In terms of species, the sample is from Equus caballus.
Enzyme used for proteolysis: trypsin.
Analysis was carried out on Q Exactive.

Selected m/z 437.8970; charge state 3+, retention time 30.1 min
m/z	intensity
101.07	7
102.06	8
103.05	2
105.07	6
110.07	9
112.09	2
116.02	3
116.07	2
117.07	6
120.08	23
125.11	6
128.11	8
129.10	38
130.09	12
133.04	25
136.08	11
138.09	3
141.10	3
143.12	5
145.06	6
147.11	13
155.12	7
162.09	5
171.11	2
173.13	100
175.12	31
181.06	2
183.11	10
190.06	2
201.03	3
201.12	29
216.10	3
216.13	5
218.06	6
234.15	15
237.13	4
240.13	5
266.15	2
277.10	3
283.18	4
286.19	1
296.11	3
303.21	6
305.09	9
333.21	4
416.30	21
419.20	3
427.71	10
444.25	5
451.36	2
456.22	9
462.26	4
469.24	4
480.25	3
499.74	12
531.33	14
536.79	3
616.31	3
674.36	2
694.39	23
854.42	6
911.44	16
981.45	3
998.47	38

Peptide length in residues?
Number of residues: 11.

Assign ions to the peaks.
175.12: y1
303.21: y2
416.30: y3
531.33: y4
694.39: y5
854.42: y6
427.71: y6^2+
911.44: y7
456.22: y7^2+
998.47: y8
499.74: y8^2+
201.12: b2
286.19: y2-NH3
419.20: y6-NH3^2+
981.45: y8-NH3
183.11: b2-H2O
173.13: a2
117.07: int SG-CO
145.06: int SG
190.06: int GC[Carbamidomethyl]-CO
218.06: int GC[Carbamidomethyl]
305.09: int SGC[Carbamidomethyl]
112.09: imm(R-NH3)
133.04: imm(C(cam))
136.08: imm(Y)

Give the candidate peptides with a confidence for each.
LSISGC[Carbamidomethyl]YDLKR (confidence 99%)

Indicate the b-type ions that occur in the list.
b2.

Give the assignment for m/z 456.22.
m/z 456.22 is identified as y7^2+, representing the last 7 residues (GCYDLKR), charge 2+.

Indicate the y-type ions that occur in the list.
y1, y2, y3, y4, y5, y6, y7 and y8.

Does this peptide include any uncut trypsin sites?
The count is 1, after K10.